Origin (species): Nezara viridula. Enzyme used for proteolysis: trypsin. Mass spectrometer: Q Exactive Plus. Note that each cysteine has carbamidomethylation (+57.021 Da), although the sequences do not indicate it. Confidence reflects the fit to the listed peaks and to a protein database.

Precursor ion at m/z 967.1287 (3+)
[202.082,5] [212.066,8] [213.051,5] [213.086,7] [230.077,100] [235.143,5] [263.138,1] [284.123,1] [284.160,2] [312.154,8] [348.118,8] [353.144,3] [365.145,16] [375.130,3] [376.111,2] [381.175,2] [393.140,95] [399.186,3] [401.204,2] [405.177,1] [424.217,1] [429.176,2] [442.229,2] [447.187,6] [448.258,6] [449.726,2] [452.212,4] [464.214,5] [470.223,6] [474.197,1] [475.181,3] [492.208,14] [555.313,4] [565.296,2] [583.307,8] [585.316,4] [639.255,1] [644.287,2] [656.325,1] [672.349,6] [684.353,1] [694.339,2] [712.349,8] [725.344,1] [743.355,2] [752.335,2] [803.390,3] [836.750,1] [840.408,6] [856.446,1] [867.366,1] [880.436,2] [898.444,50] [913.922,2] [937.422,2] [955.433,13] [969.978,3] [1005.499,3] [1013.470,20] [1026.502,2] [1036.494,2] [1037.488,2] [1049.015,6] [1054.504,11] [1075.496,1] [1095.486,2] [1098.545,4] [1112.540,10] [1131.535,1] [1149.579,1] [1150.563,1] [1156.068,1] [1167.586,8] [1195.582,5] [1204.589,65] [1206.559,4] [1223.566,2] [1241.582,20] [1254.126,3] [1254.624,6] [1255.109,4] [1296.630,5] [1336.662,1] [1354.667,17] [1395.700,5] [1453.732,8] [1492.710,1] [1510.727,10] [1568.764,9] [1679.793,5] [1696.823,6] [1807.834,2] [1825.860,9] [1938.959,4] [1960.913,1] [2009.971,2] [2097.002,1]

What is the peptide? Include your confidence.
{"DNYVPDVSALEQDVIEVDPESHGMLK": "99%"}

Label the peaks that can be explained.
202.08 a2+
212.07 b2-H2O+
213.05 b2-NH3+
213.09 internal-PD
230.08 b2+
235.14 internal-YV-CO
263.14 internal-YV
312.15 internal-VPD
365.15 a3+
375.13 b3-H2O+
376.11 b3-NH3+
393.14 b3+
399.19 internal-PDVS
401.20 y7++
442.23 internal-ALEQ
448.26 y4+
449.73 y8++
464.21 a4+
470.22 internal-PDVSA
474.20 b4-H2O+
475.18 b4-NH3+
492.21 b4+
583.31 internal-PDVSAL
585.32 y5+
639.26 internal-PESHGM
672.35 y6+
840.41 y15-NH3++
880.44 y8-H2O+
898.44 y8+
969.98 y17++
1005.50 y18++
1013.47 y9+
1049.02 y19++
1098.55 y20++
1112.54 y10+
1156.07 y21++
1195.58 y22-H2O++
1204.59 y22++
1223.57 y11-H2O+
1241.58 y11+
1254.13 y23++
1254.62 y23++ 13C
1336.66 y12-H2O+
1354.67 y12+
1453.73 y13+
1568.76 y14+
1679.79 y15-NH3+
1696.82 y15+
1807.83 y16-H2O+
1825.86 y16+
1938.96 y17+
2009.97 y18+
2097.00 y19+

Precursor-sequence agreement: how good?
The expected m/z is 967.1270, making the error +1.7 ppm.

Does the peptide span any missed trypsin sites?
It has none.

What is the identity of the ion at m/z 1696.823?
The identity of the m/z 1696.823 peak is y15+: the last 15 residues (QDVIEVDPESHGMLK), charge 1+.